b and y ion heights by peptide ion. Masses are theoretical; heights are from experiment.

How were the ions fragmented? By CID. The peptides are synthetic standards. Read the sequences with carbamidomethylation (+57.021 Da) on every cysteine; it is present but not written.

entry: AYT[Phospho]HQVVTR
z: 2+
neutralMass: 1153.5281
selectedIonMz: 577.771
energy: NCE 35
m/z,INTENSITY,assignment
175.119,2,y1
235.108,2,b2
276.167,11,y2
370.214,20,y6 2+
375.235,23,y3
390.657,100,b6 2+
416.122,4,b3
460.721,6,y7 2+
474.303,18,y4
542.253,3,y8 2+
553.181,4,b4
602.362,25,y5
681.239,6,b5
739.421,19,y6
780.308,10,b6
879.376,7,b7
920.435,2,y7
980.424,1,b8
//

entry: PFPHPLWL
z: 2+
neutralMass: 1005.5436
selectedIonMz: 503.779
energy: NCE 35
m/z,INTENSITY,assignment
245.128,29,b2
318.181,30,y2
345.192,4,b6 2+
381.719,2,y6 2+
431.265,7,y3
438.232,100,b7 2+
479.240,57,b4
528.318,57,y4
576.293,4,b5
689.377,46,b6
762.430,66,y6
875.456,24,b7
909.498,2,y7
//

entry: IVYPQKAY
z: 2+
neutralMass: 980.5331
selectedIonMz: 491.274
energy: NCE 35
m/z,INTENSITY,assignment
182.081,14,y1
213.160,40,b2
253.118,3,y2
303.666,2,y5 2+
376.223,30,b3
381.213,2,y3
385.198,68,y6 2+
400.737,9,b7 2+
434.732,4,y7 2+
473.276,8,b4
509.272,2,y4
601.334,2,b5
606.325,75,y5
729.429,4,b6
769.388,100,y6
800.466,25,b7
868.456,3,y7
//

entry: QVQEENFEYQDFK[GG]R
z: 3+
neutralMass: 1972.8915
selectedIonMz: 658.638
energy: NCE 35
m/z,INTENSITY,assignment
228.134,4,b2
282.666,7,y3 2+
340.180,10,y4 2+
356.193,8,b3
404.209,16,y5 2+
417.257,20,y2
485.235,81,b4
550.262,16,y7 2+
564.325,34,y3
614.278,76,b5
623.796,47,y8 2+
679.352,55,y4
680.818,58,y9 2+
728.321,9,b6
745.339,87,y10 2+
807.411,29,y5
809.860,100,y11 2+
873.890,58,y12 2+
875.389,13,b7
900.397,44,b13 2+
923.424,6,y13 2+
970.474,34,y6
1004.432,15,b8
1099.517,8,y7
1167.495,4,b9
//

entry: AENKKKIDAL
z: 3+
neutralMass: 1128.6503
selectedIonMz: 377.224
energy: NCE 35
m/z,INTENSITY,assignment
132.102,11,y1
201.087,6,b2
203.139,4,y2
318.166,4,y3
350.211,3,b6 2+
406.753,3,b7 2+
464.267,19,b8 2+
465.293,26,y8 2+
499.785,100,b9 2+
529.814,13,y9 2+
//

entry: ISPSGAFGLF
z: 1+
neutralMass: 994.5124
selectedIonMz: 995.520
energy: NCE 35
m/z,INTENSITY,assignment
442.230,1,b5
483.260,3,y4
513.267,4,b6
554.297,1,y5
611.319,2,y6
660.335,15,b7
717.357,19,b8
795.404,100,y8
830.441,79,b9
882.436,3,y9
//

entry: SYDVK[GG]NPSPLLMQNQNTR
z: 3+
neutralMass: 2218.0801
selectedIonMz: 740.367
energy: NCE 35
m/z,INTENSITY,assignment
251.103,11,b2
259.638,4,y4 2+
276.167,7,y2
316.659,4,y5 2+
354.172,5,b5 2+
366.130,27,b3
380.688,6,y6 2+
390.210,21,y3
411.193,7,b6 2+
446.209,23,y7 2+
465.198,21,b4
503.235,25,b8 2+
518.268,29,y4
551.762,5,b9 2+
559.293,9,y9 2+
608.304,100,b10 2+
632.311,64,y5
651.335,27,y11 2+
664.846,44,b11 2+
699.862,73,y12 2+
707.336,66,b5
730.366,26,b12 2+
756.883,93,y13 2+
760.370,62,y6
794.395,48,b13 2+
821.379,37,b6
877.952,65,y14 2+
891.410,61,y7
915.446,26,b15 2+
918.432,21,b7
927.486,22,y15 2+
972.468,19,b16 2+
985.000,81,y16 2+
1004.494,20,y8
1005.464,46,b8
1022.991,15,b17 2+
1102.516,2,b9
1117.578,6,y9
1214.631,17,y10
1215.600,16,b10
1301.663,2,y11
1328.684,5,b11
1459.725,2,b12
//

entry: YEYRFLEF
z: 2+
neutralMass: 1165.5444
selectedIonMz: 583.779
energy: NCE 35
m/z,INTENSITY,assignment
166.086,3,y1
293.113,8,b2
295.129,4,y2
436.719,4,b6 2+
456.177,1,b3
501.240,100,b7 2+
502.248,2,y7 2+
555.281,8,y4
612.278,4,b4
711.382,2,y5
759.346,3,b5
872.430,27,b6
874.446,20,y6
1001.473,31,b7
//

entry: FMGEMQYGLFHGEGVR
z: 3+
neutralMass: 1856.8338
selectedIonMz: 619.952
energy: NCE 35
m/z,INTENSITY,assignment
279.116,4,b2
465.180,2,b4
486.257,2,y9 2+
517.273,2,y5
567.788,5,y10 2+
631.817,2,y11 2+
654.332,1,y6
697.338,8,y12 2+
761.859,3,y13 2+
790.370,100,y14 2+
792.834,1,b14 2+
855.890,8,y15 2+
//